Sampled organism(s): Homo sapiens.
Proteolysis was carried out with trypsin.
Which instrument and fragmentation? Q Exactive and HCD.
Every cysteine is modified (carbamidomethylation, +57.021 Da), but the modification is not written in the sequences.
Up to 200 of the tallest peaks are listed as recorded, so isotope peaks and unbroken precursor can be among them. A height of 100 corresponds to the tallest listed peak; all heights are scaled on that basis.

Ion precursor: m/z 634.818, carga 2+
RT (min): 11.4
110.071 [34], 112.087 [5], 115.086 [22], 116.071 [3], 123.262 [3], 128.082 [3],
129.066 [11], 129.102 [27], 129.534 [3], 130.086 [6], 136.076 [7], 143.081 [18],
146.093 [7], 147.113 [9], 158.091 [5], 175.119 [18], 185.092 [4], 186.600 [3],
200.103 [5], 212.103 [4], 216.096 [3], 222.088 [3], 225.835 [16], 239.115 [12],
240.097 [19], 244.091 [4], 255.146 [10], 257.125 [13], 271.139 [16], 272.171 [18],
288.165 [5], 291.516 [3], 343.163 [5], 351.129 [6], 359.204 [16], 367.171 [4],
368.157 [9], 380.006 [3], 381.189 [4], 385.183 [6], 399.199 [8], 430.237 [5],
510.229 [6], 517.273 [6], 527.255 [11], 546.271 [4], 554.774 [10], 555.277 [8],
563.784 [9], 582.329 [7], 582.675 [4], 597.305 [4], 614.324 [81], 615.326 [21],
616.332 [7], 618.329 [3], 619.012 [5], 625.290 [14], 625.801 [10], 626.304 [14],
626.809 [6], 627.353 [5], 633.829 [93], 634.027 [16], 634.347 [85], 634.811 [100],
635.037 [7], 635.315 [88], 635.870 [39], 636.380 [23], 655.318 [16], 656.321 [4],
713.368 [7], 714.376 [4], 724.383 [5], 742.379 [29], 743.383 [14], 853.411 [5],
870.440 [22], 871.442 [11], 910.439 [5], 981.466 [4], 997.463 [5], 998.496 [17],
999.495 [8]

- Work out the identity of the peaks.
  175.12 [y1 +R]; 272.17 [y2 +P]; 359.20 [y3 +S]; 430.24 [y4 +A]; 517.27 [y5 +S]; 614.32 [y6 +P]; 742.38 [y7 +Q]; 870.44 [y8 +Q]; 998.50 [y9 +Q]; 563.78 [y10++ +Q]; 143.08 [b2 +AA]; 271.14 [b3 +Q]; 399.20 [b4 +Q]; 527.26 [b5 +Q]; 655.32 [b6 +Q]; 910.44 [b9 +PSA]; 997.46 [b10 +S]; 158.09 [y1-NH3]; 255.15 [y2-NH3]; 597.31 [y6-NH3]; 853.41 [y8-NH3]; 981.47 [y9-NH3]; 554.77 [y10-H2O++]; 381.19 [b4-H2O]; 510.23 [b5-NH3]; 115.09 [a2]; 626.30 [precursor-NH3++]; 185.09 [int. PS]; 200.10 [int. AQ]; 257.13 [int. QQ]; 343.16 [int. PSAS]; 385.18 [int. QQQ]; 112.09 [immonium R-NH3]; 555.28 [y10-H2O++ isotope]; 615.33 [y6 isotope]; 616.33 [y6 2nd isotope]; 626.81 [precursor-NH3++ isotope]; 656.32 [b6 isotope]; 743.38 [y7 isotope]; 871.44 [y8 isotope]; 999.50 [y9 isotope]

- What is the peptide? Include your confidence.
  AAQQQQPSASPR
Posterior probability: 99%

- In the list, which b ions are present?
  b2, b3, b4, b5, b6, b9 and b10.

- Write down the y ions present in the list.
  y1, y2, y3, y4, y5, y6, y7, y8, y9 and y10.